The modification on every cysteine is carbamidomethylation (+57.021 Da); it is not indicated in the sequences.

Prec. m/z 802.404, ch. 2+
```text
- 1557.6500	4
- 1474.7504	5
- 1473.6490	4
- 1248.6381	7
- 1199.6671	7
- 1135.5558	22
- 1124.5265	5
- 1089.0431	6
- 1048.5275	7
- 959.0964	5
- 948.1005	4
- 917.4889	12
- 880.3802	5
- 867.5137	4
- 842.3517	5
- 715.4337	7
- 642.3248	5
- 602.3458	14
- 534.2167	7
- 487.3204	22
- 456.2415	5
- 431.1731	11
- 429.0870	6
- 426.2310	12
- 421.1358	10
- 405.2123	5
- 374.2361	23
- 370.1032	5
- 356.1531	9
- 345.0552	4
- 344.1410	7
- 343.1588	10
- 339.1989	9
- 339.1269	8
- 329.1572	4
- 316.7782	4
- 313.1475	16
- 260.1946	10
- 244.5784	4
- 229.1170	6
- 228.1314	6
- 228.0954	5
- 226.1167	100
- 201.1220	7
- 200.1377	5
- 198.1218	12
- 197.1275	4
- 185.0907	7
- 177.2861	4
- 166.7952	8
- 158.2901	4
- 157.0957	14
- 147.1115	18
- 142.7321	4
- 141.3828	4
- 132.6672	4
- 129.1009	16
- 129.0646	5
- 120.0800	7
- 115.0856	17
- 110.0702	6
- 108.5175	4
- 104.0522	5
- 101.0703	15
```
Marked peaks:
y3	374.24
y10	1135.56
y4	487.32
y1	147.11
y1-H2O	129.10
imm Q	101.07
y5	602.35
y8	917.49
internal PQIS	426.23
internal SDID	431.17
internal SMSD	421.14
y2	260.19
internal DLN	343.16
b3	356.15
internal PQI	339.20
b3-NH3	339.13
y6	715.43
y11	1248.64
internal DID	344.14
y9	1048.53
b2	228.10
imm M	104.05
internal IDLN	456.24
Proposed peptide: (carb)-SPQISMSDIDLNLK
How sure: 0.99
Could also be: n/a
Theoretical neutral mass: 1602.7923 Da; Bonds covered: 11 of 13; Protein match: Neuroblast differentiation-associated protein AHNAK (AHNAK, Q09666); Protein positions: 4516-4529; Protein's organism: Homo sapiens; Residues the ladder does not order: S1-P2, S7-D8

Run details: Source species: Homo sapiens. Sample conditions: clinical group: histologically normal; time: adult; material: CD4+ T cells; extract: basic reversed-phase peptide fractionation; method: basic reversed-phase fractionation, LTQ Orbitrap Velos; fraction: 11. Protein digestion was performed with trypsin. Precursor fragmentation: HCD.